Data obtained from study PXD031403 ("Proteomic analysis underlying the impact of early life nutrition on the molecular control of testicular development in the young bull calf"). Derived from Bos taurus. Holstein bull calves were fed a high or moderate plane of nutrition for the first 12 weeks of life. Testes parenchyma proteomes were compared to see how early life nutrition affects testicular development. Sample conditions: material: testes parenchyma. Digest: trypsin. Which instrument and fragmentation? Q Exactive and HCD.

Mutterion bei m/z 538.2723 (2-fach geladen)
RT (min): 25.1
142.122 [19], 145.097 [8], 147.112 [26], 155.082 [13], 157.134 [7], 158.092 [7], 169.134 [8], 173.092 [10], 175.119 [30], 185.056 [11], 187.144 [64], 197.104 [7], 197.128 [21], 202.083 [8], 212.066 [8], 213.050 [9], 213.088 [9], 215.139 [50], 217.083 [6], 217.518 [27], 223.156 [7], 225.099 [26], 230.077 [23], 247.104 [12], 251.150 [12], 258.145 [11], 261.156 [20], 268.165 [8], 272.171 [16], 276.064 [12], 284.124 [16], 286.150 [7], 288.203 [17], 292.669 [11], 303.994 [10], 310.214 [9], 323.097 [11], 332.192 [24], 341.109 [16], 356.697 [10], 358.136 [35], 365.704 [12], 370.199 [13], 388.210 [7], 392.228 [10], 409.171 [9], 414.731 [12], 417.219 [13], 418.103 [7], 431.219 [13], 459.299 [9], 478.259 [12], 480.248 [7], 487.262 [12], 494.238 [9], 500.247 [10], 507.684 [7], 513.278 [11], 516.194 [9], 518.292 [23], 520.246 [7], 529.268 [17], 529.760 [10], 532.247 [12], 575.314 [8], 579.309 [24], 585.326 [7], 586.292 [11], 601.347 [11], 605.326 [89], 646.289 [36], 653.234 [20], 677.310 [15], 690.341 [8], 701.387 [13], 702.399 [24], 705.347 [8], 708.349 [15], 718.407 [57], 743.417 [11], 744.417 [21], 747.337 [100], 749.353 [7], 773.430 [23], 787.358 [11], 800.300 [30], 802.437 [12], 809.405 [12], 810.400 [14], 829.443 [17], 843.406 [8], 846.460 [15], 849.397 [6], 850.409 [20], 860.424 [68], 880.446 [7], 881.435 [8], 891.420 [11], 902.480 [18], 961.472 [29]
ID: DNQLSSVANK, probability 0.99
Elemental formula: C43H74N14O18 | Precursor error: -0.5 ppm | Bonds covered: 7 of 9 | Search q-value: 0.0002 | Source protein: Nucleolar and coiled-body phosphoprotein 1 (NOLC1, A0A3Q1MIW9) | Protein positions: 87-96 | Organism: Bos taurus | Order not shown by the fragments: D1-N2, S6-V7
Fragment annotation: y1 (147.11) | a2 (202.08) | b2-H2O (212.07) | b2-NH3 (213.05) | b2 (230.08) | internal SVA (258.15) | y2 (261.16) | y3 (332.19) | b3-NH3 (341.11) | b3 (358.14) | y8-H2O 2+ (414.73) | y5 (518.29) | precursor-H2O 2+ (529.27) | precursor-NH3 2+ (529.76) | y6 (605.33) | y7-NH3 (701.39) | y7 (718.41) | y8-NH3 (829.44) | y8 (846.46)